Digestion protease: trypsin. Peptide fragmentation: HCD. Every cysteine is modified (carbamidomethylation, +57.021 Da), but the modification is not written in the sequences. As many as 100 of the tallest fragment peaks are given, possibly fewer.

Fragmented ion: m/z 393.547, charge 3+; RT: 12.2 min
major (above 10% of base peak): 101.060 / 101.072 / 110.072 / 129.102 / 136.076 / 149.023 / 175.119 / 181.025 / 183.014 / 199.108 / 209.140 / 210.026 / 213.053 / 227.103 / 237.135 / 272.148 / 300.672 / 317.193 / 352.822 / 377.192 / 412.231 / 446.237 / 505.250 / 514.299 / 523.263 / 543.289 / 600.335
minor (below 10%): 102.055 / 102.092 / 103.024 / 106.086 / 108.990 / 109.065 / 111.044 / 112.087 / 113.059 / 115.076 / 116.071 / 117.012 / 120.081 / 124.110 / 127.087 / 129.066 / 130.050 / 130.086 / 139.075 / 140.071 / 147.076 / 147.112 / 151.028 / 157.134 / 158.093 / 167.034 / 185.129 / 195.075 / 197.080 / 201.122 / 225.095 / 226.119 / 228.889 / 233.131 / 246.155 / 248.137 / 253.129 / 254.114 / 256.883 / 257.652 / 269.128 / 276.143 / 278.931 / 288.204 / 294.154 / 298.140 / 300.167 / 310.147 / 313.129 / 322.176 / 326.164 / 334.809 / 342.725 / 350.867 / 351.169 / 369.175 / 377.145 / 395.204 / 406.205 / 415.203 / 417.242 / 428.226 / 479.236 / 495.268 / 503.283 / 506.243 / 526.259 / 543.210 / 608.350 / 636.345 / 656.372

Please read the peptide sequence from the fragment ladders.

Precursor record: m/z 393.547 | charge 3+ | neutral mass 1177.619 Da.

y series, reading in from the C-terminus, initial value water plus a proton (19.018):
y1 175.119: +156.101 = R
y2 246.155: +71.036 = A
y3 317.193: +71.038 = A
y4 446.237: +129.044 = E
y5 543.289: +97.052 = P
y6 656.372: +113.083 = L/I
From the end of the y ladder to the whole peptide (MH+): 522.25 = an unassigned stretch

b series from the N-terminal end, starting value H+ (1.007):
b2 237.135: +236.128 = a gap (could be H + V, in either order)
b3 294.154: +57.019 = G
b4 395.204: +101.050 = T
b5 523.263: +128.059 = Q
b6 636.345: +113.082 = L/I

Reading, N- to C-terminus: [236.128]GTQLPEAAR (unresolved stretches are given as masses). Read L as L or I.

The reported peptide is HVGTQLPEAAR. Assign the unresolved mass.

- HV: calculated 236.127, observed 236.128
The whole peptide comes to 1177.620 Da, against 1177.619 measured.

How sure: secure
Fragment assignments:
imm(Q): 101.07
imm(E): 102.06
imm(H): 110.07
imm(R-NH3): 112.09
y1-NH3+: 158.09
y1+: 175.12
internal PE-CO: 199.11
a2+: 209.14
internal PE: 227.10
b2+: 237.14
y2+: 246.16
b5-H2O++: 253.13
y5++: 272.15
b3-H2O+: 276.14
b3+: 294.15
internal PEA: 298.14
y3-NH3+: 300.17
y3+: 317.19
internal PEAA: 369.18
b4-H2O+: 377.19
b4+: 395.20
y4-H2O+: 428.23
y4+: 446.24
a5+: 495.27
b5-H2O+: 505.25
b5+: 523.26
y5-NH3+: 526.26
y5+: 543.29
a6+: 608.35
b6+: 636.35
y6+: 656.37